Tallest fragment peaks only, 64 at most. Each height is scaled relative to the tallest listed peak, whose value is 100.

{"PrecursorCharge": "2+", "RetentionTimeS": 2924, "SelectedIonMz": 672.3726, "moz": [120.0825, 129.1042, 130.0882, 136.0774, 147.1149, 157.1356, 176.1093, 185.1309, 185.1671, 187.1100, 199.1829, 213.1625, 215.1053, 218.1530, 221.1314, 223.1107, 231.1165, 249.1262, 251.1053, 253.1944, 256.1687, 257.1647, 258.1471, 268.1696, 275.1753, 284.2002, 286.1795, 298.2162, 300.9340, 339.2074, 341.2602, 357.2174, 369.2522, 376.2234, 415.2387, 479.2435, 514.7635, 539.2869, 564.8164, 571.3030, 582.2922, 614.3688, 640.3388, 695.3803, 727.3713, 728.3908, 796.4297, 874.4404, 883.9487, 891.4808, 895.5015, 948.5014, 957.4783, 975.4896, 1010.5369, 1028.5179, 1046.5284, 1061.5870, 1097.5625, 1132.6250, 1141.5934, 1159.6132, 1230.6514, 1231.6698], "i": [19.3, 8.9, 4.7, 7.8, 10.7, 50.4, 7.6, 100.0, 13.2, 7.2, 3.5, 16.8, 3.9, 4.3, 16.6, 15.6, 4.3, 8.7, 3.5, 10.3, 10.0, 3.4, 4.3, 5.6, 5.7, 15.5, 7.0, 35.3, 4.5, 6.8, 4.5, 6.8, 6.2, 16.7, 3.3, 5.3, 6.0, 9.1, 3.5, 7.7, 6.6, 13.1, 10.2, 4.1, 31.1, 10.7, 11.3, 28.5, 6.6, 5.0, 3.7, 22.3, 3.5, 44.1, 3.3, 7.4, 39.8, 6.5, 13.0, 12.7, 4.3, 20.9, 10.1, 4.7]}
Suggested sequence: IALATFSTYTQK 99%
PTMs: none
Chemical formula: C62H98N14O19
Calculated mass: 1342.7133 Da
Error: +12.9 ppm
Bond coverage: 11 of 11
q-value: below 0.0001
Protein match: Aldehyde-alcohol dehydrogenase (adhE, A0AB35G039)
Position in protein: 39-50
Species: Leuconostoc gelidum
Fragment matches:
- y1 +K, 147.11
- y2 +Q, 275.18
- y3 +T, 376.22
- y4 +Y, 539.29
- y5 +T, 640.34
- y6 +S, 727.37
- y7 +F, 874.44
- y8 +T, 975.49
- y9 +A, 1046.53
- y10 +L, 1159.61
- y11 +A, 1230.65
- b2 +IA, 185.13
- b3 +L, 298.22
- b4 +A, 369.25
- y1-H2O, 129.10
- y1-NH3, 130.09
- y2-H2O, 257.16
- y2-NH3, 258.15
- y8-H2O, 957.48
- y8-H2O++, 479.24
- y9-H2O, 1028.52
- y9-H2O++, 514.76
- y10-H2O, 1141.59
- y10-H2O++, 571.30
- a2, 157.14
- a4, 341.26
- int. ALA, 256.17
- int. LAT-H2O, 268.17
- int. LAT, 286.18
- int. ALAT, 357.22
- immonium F, 120.08
- immonium Y, 136.08
Looks chimeric with: FTSDVTLSYQGK/2 at m/z 673.34, with b2 249.13, y5 582.29, y6 695.38, y7 796.43, y8 895.50, y10 1097.56

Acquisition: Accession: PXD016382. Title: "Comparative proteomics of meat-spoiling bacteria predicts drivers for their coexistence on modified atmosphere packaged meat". The sample: material: bacterial cells; medium: meat simulation medium; time: exponential growth phase. Cleavage enzyme: trypsin. The mass spectrometer used was Q Exactive HF-X, with HCD as the fragmentation method.